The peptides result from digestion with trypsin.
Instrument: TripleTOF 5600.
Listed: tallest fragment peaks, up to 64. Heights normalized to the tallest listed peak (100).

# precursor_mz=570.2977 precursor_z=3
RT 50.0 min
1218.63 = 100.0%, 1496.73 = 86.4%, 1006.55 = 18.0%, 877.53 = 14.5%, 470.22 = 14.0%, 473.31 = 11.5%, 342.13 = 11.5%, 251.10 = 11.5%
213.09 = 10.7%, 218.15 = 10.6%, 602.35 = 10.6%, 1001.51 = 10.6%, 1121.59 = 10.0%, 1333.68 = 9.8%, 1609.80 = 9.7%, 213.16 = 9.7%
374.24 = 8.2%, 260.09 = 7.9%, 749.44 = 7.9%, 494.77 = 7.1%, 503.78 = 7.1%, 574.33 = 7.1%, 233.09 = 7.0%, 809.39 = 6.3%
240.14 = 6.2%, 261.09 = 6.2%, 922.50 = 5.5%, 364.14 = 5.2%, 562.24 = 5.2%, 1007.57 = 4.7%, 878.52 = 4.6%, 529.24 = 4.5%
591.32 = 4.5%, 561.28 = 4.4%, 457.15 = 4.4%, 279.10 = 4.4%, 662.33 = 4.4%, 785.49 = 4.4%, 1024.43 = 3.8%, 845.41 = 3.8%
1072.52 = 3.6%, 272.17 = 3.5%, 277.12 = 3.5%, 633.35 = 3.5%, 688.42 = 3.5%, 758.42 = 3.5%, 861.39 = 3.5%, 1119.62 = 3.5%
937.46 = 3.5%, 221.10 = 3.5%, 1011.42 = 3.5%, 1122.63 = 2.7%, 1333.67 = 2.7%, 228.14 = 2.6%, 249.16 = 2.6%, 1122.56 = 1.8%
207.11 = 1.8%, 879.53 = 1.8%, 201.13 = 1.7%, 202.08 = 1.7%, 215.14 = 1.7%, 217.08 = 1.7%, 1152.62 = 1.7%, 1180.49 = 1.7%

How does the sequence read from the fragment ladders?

The precursor m/z of 570.2977 at charge 3+ translates to a neutral mass of 1707.871 Da.

Here is the y series, read from the C-terminus and starting from water plus a proton (19.018):
y2 218.15: +199.13 = maybe A + K; order not shown
y? 374.24: +156.09 = maybe R, or G + V; order not shown
y? 473.31: +99.07 = V
y? 602.35: +129.04 = E
y? 877.53: +275.18 = maybe F + K; order not shown
y? 1006.55: +129.02 = E
y? 1121.59: +115.04 = D
y? 1218.63: +97.04 = P
y? 1333.67: +115.04 = D
y? 1496.73: +163.06 = Y
y? 1609.80: +113.07 = L/I
From the last y ion to the whole peptide (MH+): 99.08 = V

These singly charged ions give only part of the sequence: VLYDPDE[275.18 Da]EV[156.09 Da][199.13 Da]. L = Leu or Ile.

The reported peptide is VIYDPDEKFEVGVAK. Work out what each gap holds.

- KF: calculated 275.163, observed 275.18
- GV: calculated 156.090, observed 156.09
- AK: calculated 199.132, observed 199.13
The whole peptide comes to 1707.872 Da, against 1707.871 measured.

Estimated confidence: 99%
Assigned peaks:
213.09	internal DP
213.16	b2
218.15	y2
251.10	internal YD-CO
277.12	internal FE
279.10	internal YD
374.24	y4
470.22	internal PDEK
473.31	y5
494.77	y9-H2O(2+)
503.78	y9(2+)
602.35	y6
877.53	y8
1006.55	y9
1121.59	y10
1218.63	y11
1333.67	y12
1496.73	y13
1609.80	y14